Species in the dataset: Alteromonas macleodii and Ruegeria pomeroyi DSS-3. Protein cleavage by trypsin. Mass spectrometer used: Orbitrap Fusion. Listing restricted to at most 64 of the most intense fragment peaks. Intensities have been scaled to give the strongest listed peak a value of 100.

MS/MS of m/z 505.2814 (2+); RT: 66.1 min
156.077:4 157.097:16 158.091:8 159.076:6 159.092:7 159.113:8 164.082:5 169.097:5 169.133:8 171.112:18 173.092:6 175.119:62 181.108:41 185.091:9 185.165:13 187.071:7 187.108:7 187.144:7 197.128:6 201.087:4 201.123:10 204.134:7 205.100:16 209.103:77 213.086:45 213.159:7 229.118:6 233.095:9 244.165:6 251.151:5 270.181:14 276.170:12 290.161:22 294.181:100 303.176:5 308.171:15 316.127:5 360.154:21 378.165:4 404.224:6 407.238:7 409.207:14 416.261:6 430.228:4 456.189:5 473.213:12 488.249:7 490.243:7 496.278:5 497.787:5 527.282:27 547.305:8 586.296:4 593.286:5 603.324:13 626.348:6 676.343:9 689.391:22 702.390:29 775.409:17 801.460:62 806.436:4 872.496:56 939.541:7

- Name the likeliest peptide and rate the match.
  #1 HAVVIWER	high

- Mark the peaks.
  y1-NH3 158.091 | imm. W 159.092 | int AV 171.112 | y1 175.119 | a2 181.108 | int VI-CO 185.165 | b2 209.103 | int VI 213.159 | int AVV 270.181 | b3-H2O 290.161 | b3 308.171 | int WE 316.127 | b4 407.238 | y3-NH3 473.213 | y3 490.243 | precursor-H2O++ 496.278 | y4-NH3 586.296 | y4 603.324 | y5 702.390 | y6 801.460 | y7 872.496
Probable co-eluting peptide: VSSPTTHITALTGAR, charge 3, m/z 504.61; its peaks: b2 187.108 | y3 303.176 | y4 404.224 | y7 689.391 | y9 939.541